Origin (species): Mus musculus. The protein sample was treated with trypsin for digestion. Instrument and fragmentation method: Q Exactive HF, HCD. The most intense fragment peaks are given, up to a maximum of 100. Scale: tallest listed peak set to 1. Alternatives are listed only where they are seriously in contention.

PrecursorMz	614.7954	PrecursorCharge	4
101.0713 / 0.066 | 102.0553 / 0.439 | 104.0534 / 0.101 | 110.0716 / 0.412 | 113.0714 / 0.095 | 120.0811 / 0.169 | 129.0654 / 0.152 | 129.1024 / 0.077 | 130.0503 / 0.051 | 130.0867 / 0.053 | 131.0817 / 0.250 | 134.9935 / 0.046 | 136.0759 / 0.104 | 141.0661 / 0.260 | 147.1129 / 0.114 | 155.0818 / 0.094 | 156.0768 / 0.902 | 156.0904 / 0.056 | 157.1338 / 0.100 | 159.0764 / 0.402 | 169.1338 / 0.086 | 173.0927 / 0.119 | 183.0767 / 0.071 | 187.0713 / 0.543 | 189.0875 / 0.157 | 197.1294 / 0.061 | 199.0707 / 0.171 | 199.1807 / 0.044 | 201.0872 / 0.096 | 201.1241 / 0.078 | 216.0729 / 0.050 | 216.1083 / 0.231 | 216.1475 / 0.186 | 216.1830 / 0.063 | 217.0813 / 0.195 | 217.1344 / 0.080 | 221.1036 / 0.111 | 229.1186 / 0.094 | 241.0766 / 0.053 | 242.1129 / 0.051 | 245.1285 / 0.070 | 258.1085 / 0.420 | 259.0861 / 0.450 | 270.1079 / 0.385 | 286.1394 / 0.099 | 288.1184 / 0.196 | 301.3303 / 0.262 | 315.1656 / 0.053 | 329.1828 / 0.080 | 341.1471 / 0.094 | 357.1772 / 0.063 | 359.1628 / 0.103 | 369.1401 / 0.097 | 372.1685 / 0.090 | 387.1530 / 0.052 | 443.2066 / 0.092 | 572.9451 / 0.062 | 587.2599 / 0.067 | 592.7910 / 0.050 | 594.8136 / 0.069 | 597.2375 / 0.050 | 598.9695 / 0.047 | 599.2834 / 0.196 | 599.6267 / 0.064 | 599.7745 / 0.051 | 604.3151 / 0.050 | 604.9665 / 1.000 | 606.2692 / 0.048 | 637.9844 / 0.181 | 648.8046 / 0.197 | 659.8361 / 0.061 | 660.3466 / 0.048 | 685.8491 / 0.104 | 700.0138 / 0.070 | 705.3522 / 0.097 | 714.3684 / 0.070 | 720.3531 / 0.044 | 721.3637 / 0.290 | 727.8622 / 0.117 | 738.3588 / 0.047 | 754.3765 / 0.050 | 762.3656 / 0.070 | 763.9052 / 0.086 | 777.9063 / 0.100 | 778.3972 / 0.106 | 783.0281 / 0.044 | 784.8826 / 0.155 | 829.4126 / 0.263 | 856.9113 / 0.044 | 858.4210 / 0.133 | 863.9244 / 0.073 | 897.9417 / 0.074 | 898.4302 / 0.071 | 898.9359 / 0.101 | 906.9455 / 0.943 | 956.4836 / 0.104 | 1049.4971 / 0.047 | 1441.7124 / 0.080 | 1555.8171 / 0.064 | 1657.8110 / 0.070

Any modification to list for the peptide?
No modifications to list.

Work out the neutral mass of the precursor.
2455.152 Da [(m/z − 1.00728) × 4].

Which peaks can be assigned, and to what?
156.0768 y1 | 259.0861 y2 | 372.1685 y3 | 443.2066 y4 | 606.2692 y5 | 594.8136 y10^2 | 727.8622 y12^2 | 784.8826 y13^2 | 858.4210 y14^2 | 906.9455 y15^2 | 604.9665 y15^3 | 956.4836 y16^2 | 637.9844 y16^3 | 700.0138 y18^3 | 159.0764 b2 | 288.1184 b3 | 241.0766 y2-H2O | 897.9417 y15-H2O^2 | 898.4302 y15-NH3^2 | 141.0661 b2-H2O | 270.1079 b3-H2O | 341.1471 b4-H2O | 131.0817 a2 | 101.0713 int(AG-CO) | 129.0654 int(AG) | 169.1338 int(VP-CO) | 173.0927 int(EA-CO) | 183.0767 int(EA-H2O) | 187.0713 int(GE) | 189.0875 int(SE-CO) | 197.1294 int(VP) | 199.0707 int(SE-H2O) | 201.0872 int(EA) | 201.1241 int(EV-CO) | 217.0813 int(SE) | 217.1344 int(PF-CO) | 229.1186 int(EV) | 245.1285 int(PF) | 258.1085 int(EAG) | 286.1394 int(GEV) | 357.1772 int(AGEV) | 387.1530 int(EAGE) | 738.3588 int(PFNHEI) | 102.0553 imm(E) | 110.0716 imm(H) | 120.0811 imm(F) | 136.0759 imm(Y) | 898.9359 y15-NH3^2+i

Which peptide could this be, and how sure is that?
ASEAGEVPFNHEILREAYALCH, 99%

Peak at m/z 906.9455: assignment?
The signal at m/z 906.9455 corresponds to y15^2, namely the last 15 residues (PFNHEILREAYALCH), charge 2+.

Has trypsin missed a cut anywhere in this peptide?
Yes: after R15 (1 in all).

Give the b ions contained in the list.
b2 and b3.